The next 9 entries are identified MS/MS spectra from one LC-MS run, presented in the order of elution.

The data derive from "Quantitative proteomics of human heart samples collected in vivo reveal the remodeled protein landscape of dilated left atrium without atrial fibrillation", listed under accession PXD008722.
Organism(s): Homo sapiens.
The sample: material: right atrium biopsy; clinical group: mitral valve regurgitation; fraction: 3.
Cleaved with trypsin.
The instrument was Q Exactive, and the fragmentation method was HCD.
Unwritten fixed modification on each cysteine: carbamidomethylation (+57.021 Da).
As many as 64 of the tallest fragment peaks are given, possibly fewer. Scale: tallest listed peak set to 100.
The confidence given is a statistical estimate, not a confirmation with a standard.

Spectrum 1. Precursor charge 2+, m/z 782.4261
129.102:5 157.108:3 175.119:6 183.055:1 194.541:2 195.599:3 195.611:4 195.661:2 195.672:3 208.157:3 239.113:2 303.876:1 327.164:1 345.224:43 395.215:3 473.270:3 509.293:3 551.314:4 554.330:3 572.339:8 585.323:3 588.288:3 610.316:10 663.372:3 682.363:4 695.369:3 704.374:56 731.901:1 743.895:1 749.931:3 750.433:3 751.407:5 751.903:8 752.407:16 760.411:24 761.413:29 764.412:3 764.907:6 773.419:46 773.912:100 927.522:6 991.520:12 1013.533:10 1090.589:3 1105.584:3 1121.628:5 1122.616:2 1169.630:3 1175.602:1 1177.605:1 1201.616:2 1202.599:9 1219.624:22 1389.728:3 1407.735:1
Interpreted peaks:
m/z 175.119: y1 +R
m/z 345.224: y3 +IG
m/z 1013.533: y11
m/z 1169.630: y12 +R
m/z 585.323: y12++
m/z 663.372: y13++ +R
m/z 731.901: y14++ +H
m/z 239.113: b2 +TH
m/z 395.215: b3 +R
m/z 551.314: b4 +R
m/z 1219.624: b12
m/z 610.316: b12++
m/z 1389.728: b14 +IG
m/z 695.369: b14++
m/z 157.108: y1-H2O
m/z 1201.616: b12-H2O
m/z 1202.599: b12-NH3
m/z 773.419: precursor-H2O++
m/z 773.912: precursor-NH3++
Rank 1: THRRPGAVATGDIGR [0.90]
Elemental formula: C64H110N26O20; Cleavages seen: 6 of 14

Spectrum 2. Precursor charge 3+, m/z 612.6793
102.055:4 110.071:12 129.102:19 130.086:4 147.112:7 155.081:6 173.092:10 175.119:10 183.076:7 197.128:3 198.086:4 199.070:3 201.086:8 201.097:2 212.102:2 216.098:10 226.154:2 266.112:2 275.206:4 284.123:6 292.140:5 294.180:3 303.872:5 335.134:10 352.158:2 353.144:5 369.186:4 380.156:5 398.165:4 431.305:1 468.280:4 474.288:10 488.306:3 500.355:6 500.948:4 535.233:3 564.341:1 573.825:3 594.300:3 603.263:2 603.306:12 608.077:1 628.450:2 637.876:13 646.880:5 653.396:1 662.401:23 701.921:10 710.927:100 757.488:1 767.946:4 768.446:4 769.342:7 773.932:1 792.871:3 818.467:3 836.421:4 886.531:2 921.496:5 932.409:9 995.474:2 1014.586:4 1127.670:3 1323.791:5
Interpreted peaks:
m/z 147.112: y1 +K
m/z 275.206: y2 +K
m/z 500.355: y4 +PK
m/z 628.450: y5 +K
m/z 757.488: y6 +E
m/z 886.531: y7 +E
m/z 1014.586: y8 +Q
m/z 1127.670: y9 +I
m/z 564.341: y9++
m/z 1323.791: y11 +PV
m/z 662.401: y11++
m/z 710.927: y12++ +P
m/z 767.946: y13++ +N
m/z 818.467: y14++ +T
m/z 201.086: b2 +EA
m/z 129.102: y1-H2O
m/z 130.086: y1-NH3
m/z 653.396: y11-H2O++
m/z 701.921: y12-H2O++
m/z 183.076: b2-H2O
m/z 284.123: b3-H2O
m/z 398.165: b4-H2O
m/z 102.055: a1
m/z 173.092: a2
m/z 197.128: int PV
m/z 198.086: int TN-H2O
m/z 212.102: int NP
m/z 216.098: int TN
m/z 226.154: int KP
m/z 294.180: int PPV
m/z 768.446: y13++ isotope
Rank 1: EATNPPVIQEEKPKKK [0.99]
Elemental formula: C81H138N22O26; Cleavages seen: 12 of 15

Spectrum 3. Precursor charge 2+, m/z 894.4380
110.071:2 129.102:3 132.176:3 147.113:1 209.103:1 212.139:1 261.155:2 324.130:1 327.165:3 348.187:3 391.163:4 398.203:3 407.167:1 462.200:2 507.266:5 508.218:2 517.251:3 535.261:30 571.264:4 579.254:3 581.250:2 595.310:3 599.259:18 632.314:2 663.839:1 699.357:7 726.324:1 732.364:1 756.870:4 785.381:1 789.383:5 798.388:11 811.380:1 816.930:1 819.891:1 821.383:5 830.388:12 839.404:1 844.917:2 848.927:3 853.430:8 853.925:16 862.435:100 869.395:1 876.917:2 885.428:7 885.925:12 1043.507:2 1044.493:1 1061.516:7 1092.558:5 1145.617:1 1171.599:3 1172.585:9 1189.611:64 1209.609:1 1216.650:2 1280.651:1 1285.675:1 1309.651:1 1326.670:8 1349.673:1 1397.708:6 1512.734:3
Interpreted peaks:
m/z 147.113: y1 +K
m/z 261.155: y2 +N
m/z 348.187: y3 +S
m/z 508.218: y4 +C
m/z 579.254: y5 +A
m/z 726.324: y6 +F
m/z 839.404: y7 +L
m/z 1092.558: y9 +PR
m/z 1189.611: y10 +P
m/z 595.310: y10++
m/z 1326.670: y11 +H
m/z 663.839: y11++
m/z 1397.708: y12 +A
m/z 699.357: y12++
m/z 1512.734: y13 +D
m/z 756.870: y13++
m/z 830.388: y14++ +M(ox)
m/z 391.163: b3 +KM(ox)D
m/z 462.200: b4 +A
m/z 599.259: b5 +H
m/z 1209.609: b10
m/z 1280.651: b11 +A
m/z 821.383: b14++ +CSN
m/z 129.102: y1-H2O
m/z 1171.599: y10-H2O
m/z 1172.585: y10-NH3
m/z 1309.651: y11-NH3
m/z 798.388: y14-CH4SO++
m/z 212.139: b2-CH4SO
m/z 327.165: b3-CH4SO
m/z 398.203: b4-CH4SO
m/z 535.261: b5-CH4SO
m/z 581.250: b5-H2O
m/z 1145.617: b10-CH4SO
m/z 1216.650: b11-CH4SO
m/z 632.314: b11-NH3++
m/z 571.264: a5
m/z 862.435: precursor-CH4SO++
m/z 885.428: precursor-H2O++
m/z 885.925: precursor-NH3++
m/z 209.103: int AH
m/z 324.130: int DAH
m/z 110.071: H immonium
Rank 1: KM(ox)DAHPPRLFACSNK [0.99]
Elemental formula: C76H122N24O22S2; Cleavages seen: 13 of 14

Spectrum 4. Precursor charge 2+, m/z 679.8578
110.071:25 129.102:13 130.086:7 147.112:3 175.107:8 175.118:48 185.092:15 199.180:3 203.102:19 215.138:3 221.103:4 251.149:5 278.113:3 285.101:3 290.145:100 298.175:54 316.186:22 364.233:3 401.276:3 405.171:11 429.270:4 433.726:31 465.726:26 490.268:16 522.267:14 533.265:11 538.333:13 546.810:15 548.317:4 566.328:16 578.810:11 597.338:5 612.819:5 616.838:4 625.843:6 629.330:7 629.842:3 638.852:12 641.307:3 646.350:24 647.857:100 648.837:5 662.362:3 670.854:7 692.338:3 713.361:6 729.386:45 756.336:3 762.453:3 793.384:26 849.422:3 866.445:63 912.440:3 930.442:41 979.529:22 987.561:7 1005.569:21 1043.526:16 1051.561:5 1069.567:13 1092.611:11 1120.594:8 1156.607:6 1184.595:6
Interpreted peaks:
m/z 175.118: y1 +R
m/z 290.145: y2 +D
m/z 405.171: y3 +D
m/z 533.265: y4 +K
m/z 646.350: y5 +L
m/z 793.384: y6 +M(ox)
m/z 930.442: y7 +H
m/z 465.726: y7++
m/z 1043.526: y8 +L
m/z 522.267: y8++
m/z 1156.607: y9 +L
m/z 578.810: y9++
m/z 629.330: y10++ +T
m/z 203.102: b2 +TT
m/z 316.186: b3 +L
m/z 429.270: b4 +L
m/z 566.328: b5 +H
m/z 713.361: b6 +M(ox)
m/z 1069.567: b9 +LKD
m/z 1184.595: b10 +D
m/z 729.386: y6-CH4SO
m/z 866.445: y7-CH4SO
m/z 912.440: y7-H2O
m/z 433.726: y7-CH4SO++
m/z 979.529: y8-CH4SO
m/z 490.268: y8-CH4SO++
m/z 1092.611: y9-CH4SO
m/z 546.810: y9-CH4SO++
m/z 597.338: y10-CH4SO++
m/z 185.092: b2-H2O
m/z 298.175: b3-H2O
m/z 548.317: b5-H2O
m/z 762.453: b7-CH4SO
m/z 1005.569: b9-CH4SO
m/z 1051.561: b9-H2O
m/z 1120.594: b10-CH4SO
m/z 175.107: a2
m/z 401.276: a4
m/z 538.333: a5
m/z 647.857: precursor-CH4SO++
m/z 670.854: precursor-H2O++
m/z 215.138: int TL
m/z 251.149: int LH
m/z 285.101: int HM(ox)
m/z 364.233: int LLH
m/z 110.071: H immonium
Rank 1: TTLLHM(ox)LKDDR [0.99]
Elemental formula: C57H99N17O19S; Cleavages seen: 10 of 10

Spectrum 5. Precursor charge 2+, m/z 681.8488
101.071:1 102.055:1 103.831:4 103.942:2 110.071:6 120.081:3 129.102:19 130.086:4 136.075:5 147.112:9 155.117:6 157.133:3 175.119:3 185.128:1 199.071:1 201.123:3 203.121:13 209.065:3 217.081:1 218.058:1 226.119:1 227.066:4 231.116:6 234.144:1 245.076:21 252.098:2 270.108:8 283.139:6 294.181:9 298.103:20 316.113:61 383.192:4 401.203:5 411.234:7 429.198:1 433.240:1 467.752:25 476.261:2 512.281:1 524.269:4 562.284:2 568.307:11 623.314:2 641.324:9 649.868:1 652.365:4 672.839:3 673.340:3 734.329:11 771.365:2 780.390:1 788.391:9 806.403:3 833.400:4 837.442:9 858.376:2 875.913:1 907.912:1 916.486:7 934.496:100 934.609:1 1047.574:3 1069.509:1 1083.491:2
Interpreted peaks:
m/z 147.112: y1 +K
m/z 294.181: y2 +F
m/z 524.269: y4 +TE
m/z 652.365: y5 +K
m/z 837.442: y7 +GQ
m/z 934.496: y8 +P
m/z 467.752: y8++
m/z 1047.574: y9 +L
m/z 245.076: b2 +ED
m/z 316.113: b3 +A
m/z 429.198: b4 +L
m/z 1069.509: b10
m/z 129.102: y1-H2O
m/z 130.086: y1-NH3
m/z 916.486: y8-H2O
m/z 227.066: b2-H2O
m/z 298.103: b3-H2O
m/z 102.055: a1
m/z 217.081: a2
m/z 401.203: a4
m/z 672.839: precursor-H2O++
m/z 673.340: precursor-NH3++
m/z 157.133: int AL-CO
m/z 185.128: int AL
m/z 283.139: int PGQ
m/z 411.234: int PGQK
m/z 512.281: int PGQKT
m/z 641.324: int PGQKTE
m/z 101.071: Q immonium
m/z 120.081: F immonium
Rank 1: EDALPGQKTEFK [0.99]
Elemental formula: C60H95N15O21; Cleavages seen: 8 of 11

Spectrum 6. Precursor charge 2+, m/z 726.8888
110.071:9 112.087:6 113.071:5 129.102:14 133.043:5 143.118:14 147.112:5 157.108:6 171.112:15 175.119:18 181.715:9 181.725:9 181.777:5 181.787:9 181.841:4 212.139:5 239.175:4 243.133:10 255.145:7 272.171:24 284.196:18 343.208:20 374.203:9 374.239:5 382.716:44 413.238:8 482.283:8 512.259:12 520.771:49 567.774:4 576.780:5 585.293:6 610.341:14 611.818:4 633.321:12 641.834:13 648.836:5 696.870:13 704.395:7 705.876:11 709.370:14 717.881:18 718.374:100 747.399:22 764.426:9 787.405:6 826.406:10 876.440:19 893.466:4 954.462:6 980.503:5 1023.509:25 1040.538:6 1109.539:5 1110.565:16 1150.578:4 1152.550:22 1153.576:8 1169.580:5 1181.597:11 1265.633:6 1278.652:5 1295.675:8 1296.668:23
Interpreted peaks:
m/z 175.119: y1 +R
m/z 272.171: y2 +P
m/z 343.208: y3 +A
m/z 764.426: y6 +HQR
m/z 382.716: y6++
m/z 893.466: y7 +E
m/z 1040.538: y8 +F
m/z 520.771: y8++
m/z 1169.580: y9 +E
m/z 585.293: y9++
m/z 641.834: y10++ +L
m/z 171.112: b2 +GL
m/z 284.196: b3 +L
m/z 413.238: b4 +E
m/z 826.406: b7 +FEH
m/z 954.462: b8 +Q
m/z 1110.565: b9 +R
m/z 1181.597: b10 +A
m/z 1278.652: b11 +P
m/z 157.108: y1-H2O
m/z 255.145: y2-NH3
m/z 482.283: y4-NH3
m/z 610.341: y5-NH3
m/z 747.399: y6-NH3
m/z 374.203: y6-NH3++
m/z 876.440: y7-NH3
m/z 1023.509: y8-NH3
m/z 512.259: y8-NH3++
m/z 1152.550: y9-NH3
m/z 576.780: y9-NH3++
m/z 1265.633: y10-NH3
m/z 633.321: y10-NH3++
m/z 143.118: a2
m/z 717.881: precursor-H2O++
m/z 718.374: precursor-NH3++
m/z 243.133: int LE
m/z 110.071: H immonium
m/z 112.087: R-NH3 immonium
Rank 1: GLLEFEHQRAPR [0.99]
Elemental formula: C64H101N21O18; Cleavages seen: 10 of 11

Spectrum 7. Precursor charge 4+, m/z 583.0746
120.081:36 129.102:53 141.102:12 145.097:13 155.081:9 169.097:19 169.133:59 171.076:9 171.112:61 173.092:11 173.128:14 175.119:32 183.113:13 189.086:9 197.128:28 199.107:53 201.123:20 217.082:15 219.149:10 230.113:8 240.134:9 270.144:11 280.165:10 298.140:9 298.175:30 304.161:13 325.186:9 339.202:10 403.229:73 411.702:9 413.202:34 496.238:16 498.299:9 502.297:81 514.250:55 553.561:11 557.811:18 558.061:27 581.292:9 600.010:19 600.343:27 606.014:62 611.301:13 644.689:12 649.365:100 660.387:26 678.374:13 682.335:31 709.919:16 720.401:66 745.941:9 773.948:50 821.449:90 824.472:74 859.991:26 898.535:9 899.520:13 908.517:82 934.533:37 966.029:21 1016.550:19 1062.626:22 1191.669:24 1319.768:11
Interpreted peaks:
m/z 175.119: y1 +R
m/z 304.161: y2 +E
m/z 403.229: y3 +V
m/z 502.297: y4 +V
m/z 649.365: y5 +F
m/z 325.186: y5++
m/z 720.401: y6 +A
m/z 821.449: y7 +T
m/z 934.533: y8 +I
m/z 1062.626: y9 +K
m/z 1191.669: y10 +E
m/z 1319.768: y11 +K
m/z 660.387: y11++
m/z 709.919: y12++ +V
m/z 773.948: y14++ +GA
m/z 824.472: y15++ +T
m/z 859.991: y16++ +A
m/z 908.517: y17++ +P
m/z 606.014: y17+++
m/z 966.029: y18++ +D
m/z 1016.550: y19++ +T
m/z 557.811: y21++++ +PV
m/z 199.107: b2 +TP
m/z 298.175: b3 +V
m/z 514.250: b5 +TD
m/z 611.301: b6 +P
m/z 682.335: b7 +A
m/z 899.520: y17-H2O++
m/z 280.165: b3-H2O
m/z 496.238: b5-H2O
m/z 171.112: a2
m/z 141.102: int PA-CO
m/z 145.097: int AT-CO
m/z 155.081: int AT-H2O
m/z 169.097: int PA
m/z 169.133: int PV-CO
m/z 173.092: int AT
m/z 173.128: int VT-CO
m/z 183.113: int VT-H2O
m/z 189.086: int TD-CO
m/z 197.128: int PV
m/z 201.123: int VT
m/z 217.082: int TD
m/z 230.113: int ATG
m/z 270.144: int PAT
m/z 413.202: int PVTD
m/z 581.292: int PVTDPA
m/z 120.081: F immonium
m/z 558.061: y21++++ isotope
Rank 1: TPVTDPATGAVKEKITAFVVER [0.95]
Elemental formula: C104H173N27O33; Cleavages seen: 20 of 21

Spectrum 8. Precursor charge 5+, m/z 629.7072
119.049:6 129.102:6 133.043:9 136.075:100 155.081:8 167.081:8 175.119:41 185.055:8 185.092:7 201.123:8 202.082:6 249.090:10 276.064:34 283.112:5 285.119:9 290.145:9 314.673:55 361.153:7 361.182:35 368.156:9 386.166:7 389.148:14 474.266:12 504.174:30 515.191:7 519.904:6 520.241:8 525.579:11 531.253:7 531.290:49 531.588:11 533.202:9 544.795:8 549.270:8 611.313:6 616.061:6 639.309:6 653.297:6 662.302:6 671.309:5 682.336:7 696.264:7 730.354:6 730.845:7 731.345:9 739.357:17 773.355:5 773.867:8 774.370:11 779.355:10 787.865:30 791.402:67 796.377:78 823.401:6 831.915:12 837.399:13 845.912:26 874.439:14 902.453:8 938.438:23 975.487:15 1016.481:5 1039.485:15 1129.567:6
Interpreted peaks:
m/z 175.119: y1 +R
m/z 290.145: y2 +D
m/z 361.182: y3 +A
m/z 474.266: y4 +I
m/z 531.290: y5 +G
m/z 314.673: y6++ +P
m/z 791.402: y7 +Y
m/z 938.438: y8 +M(ox)
m/z 1039.485: y9 +T
m/z 520.241: y9++
m/z 671.309: y13++
m/z 276.064: b2 +CD
m/z 389.148: b3 +I
m/z 504.174: b4 +D
m/z 773.355: b6 +IR
m/z 1016.481: b8 +KD
m/z 1129.567: b9 +L
m/z 682.336: b11++ +YA
m/z 739.357: b12++ +N
m/z 796.377: b13++ +N
m/z 531.253: b13+++
m/z 845.912: b14++ +V
m/z 902.453: b15++ +L
m/z 611.313: y6-NH3
m/z 774.370: y7-NH3
m/z 874.439: y8-CH4SO
m/z 975.487: y9-CH4SO
m/z 639.309: y13-CH4SO++
m/z 662.302: y13-H2O++
m/z 730.354: b12-H2O++
m/z 730.845: b12-NH3++
m/z 787.865: b13-NH3++
m/z 837.399: b14-NH3++
m/z 133.043: a1
m/z 361.153: a3
m/z 155.081: int PG
m/z 201.123: int LS
m/z 202.082: int SGG
m/z 249.090: int TM(ox)
m/z 136.075: Y immonium
m/z 531.588: b13+++ isotope
m/z 731.345: b12-NH3++ isotope
Rank 1: CDIDIRKDLYANNVLSGGTTM(ox)YPGIADR [0.99]
Elemental formula: C133H214N38O46S2; Cleavages seen: 20 of 27

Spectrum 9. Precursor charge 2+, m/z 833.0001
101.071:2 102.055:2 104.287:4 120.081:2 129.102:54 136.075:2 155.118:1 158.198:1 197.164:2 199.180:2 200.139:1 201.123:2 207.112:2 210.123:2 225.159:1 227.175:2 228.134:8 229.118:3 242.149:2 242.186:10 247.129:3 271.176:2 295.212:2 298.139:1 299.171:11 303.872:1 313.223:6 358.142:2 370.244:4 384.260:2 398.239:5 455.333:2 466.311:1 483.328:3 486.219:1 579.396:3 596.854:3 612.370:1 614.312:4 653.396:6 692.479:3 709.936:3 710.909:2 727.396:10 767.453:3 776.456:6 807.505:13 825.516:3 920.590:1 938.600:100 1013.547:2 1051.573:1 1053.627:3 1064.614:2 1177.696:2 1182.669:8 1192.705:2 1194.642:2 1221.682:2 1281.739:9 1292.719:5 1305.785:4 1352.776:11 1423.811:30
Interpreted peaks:
m/z 247.129: y2 +DL
m/z 938.600: y8
m/z 1053.627: y9 +D
m/z 1182.669: y10 +E
m/z 1281.739: y11 +V
m/z 1352.776: y12 +A
m/z 1423.811: y13 +A
m/z 776.456: y14++ +K
m/z 242.186: b2 +IK
m/z 313.223: b3 +A
m/z 384.260: b4 +A
m/z 483.328: b5 +V
m/z 612.370: b6 +E
m/z 727.396: b7 +D
m/z 1192.705: b11
m/z 596.854: b11++
m/z 1305.785: b12 +L
m/z 653.396: b12++
m/z 709.936: b13++ +L
m/z 767.453: b14++ +D
m/z 229.118: y2-H2O
m/z 920.590: y8-H2O
m/z 225.159: b2-NH3
m/z 295.212: b3-H2O
m/z 455.333: a5
m/z 199.180: int LL-CO
m/z 200.139: int KA
m/z 227.175: int LL
m/z 242.149: int AAV
m/z 271.176: int KAA
m/z 370.244: int KAAV
m/z 466.311: int PRVL
m/z 579.396: int PRVLL
m/z 692.479: int PRVLLL
m/z 102.055: E immonium
Rank 1: IKAAVEDPRVLLLDL [0.99]
Elemental formula: C76H133N19O22; Cleavages seen: 11 of 14